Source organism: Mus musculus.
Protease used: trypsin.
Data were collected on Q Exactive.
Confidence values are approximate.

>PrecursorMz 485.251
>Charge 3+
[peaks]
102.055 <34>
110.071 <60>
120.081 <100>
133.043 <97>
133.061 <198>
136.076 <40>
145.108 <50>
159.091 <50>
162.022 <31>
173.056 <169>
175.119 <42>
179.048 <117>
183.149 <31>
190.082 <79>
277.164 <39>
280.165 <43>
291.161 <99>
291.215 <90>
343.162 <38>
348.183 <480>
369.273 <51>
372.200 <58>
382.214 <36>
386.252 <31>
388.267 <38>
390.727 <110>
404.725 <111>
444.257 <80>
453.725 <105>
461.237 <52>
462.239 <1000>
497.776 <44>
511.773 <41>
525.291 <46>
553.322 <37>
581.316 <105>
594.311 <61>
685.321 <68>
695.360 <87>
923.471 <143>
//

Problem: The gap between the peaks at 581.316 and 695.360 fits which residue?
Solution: The step is 114.044; asparagine (N) has residue mass 114.043 and matches it.

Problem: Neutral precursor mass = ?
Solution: First m/z − 1.00728, then × 3: 1452.731 Da.

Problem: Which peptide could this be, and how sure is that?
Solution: [iTRAQ4plex]-LGEHNIDVLEGN
Conf.: high, 99%
Other possibilities: -

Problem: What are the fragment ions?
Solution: 133.061 [y1], 190.082 [y2], 444.257 [b3], 581.316 [b4], 291.161 [b4++], 695.360 [b5], 348.183 [b5++], 404.725 [b6++], 923.471 [b7], 462.239 [b7++], 511.773 [b8++], 173.056 [y2-NH3], 453.725 [b7-NH3++], 553.322 [a4], 343.162 [internal NID], 102.055 [imm. E], 110.071 [imm. H], 145.108 [whole tag]

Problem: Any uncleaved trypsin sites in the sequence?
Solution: Count: 0.